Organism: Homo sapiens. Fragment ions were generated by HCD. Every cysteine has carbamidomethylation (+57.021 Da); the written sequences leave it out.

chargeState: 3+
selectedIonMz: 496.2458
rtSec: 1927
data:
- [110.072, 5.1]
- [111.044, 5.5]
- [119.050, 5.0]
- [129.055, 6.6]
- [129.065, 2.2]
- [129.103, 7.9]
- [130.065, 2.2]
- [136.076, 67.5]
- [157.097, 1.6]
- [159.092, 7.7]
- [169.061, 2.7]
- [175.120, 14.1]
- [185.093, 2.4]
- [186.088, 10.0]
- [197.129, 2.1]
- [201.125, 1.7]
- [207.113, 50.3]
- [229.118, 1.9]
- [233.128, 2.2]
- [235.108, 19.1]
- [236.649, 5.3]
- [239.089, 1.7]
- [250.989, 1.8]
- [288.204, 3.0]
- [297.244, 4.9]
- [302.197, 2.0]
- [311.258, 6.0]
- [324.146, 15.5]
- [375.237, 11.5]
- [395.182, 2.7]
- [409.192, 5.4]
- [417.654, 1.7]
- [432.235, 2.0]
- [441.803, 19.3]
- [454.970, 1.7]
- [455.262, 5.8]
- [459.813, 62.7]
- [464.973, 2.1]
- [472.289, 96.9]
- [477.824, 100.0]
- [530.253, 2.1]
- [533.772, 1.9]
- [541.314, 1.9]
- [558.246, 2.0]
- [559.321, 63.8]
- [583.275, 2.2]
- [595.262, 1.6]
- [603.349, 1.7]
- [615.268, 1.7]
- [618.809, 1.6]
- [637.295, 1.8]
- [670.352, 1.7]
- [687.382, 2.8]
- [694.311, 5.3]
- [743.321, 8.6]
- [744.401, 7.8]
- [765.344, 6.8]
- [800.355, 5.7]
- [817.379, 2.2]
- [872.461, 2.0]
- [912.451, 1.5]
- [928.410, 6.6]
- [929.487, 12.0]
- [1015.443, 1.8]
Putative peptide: YAWHGQGQSPSIR
ID confidence: almost certain, 99%
Modified residues: none
Theoretical neutral mass: 1485.7113 Da
Bonds covered: 11 of 12
Species: Homo sapiens
Order taken from the database: Y1-A2
Assigned peaks: imm(H) 110.072, imm(Y) 136.076, internal SP-CO 157.097, imm(W) 159.092, y1 175.120, internal SP 185.093, internal GQ 186.088, internal SI 201.125, a2 207.113, b2 235.108, y4²⁺ 236.649, y2 288.204, internal WH 324.146, y3 375.237, internal AWH 395.182, y4-NH3 455.262, y4 472.289, a4 530.253, y10²⁺ 533.772, y5-H2O 541.314, b4 558.246, y5 559.321, b5 615.268, y6-NH3 670.352, y6 687.382, b6 743.321, y7 744.401, b7 800.355, y8 872.461, y9-NH3 912.451, b8 928.410, y9 929.487, b9 1015.443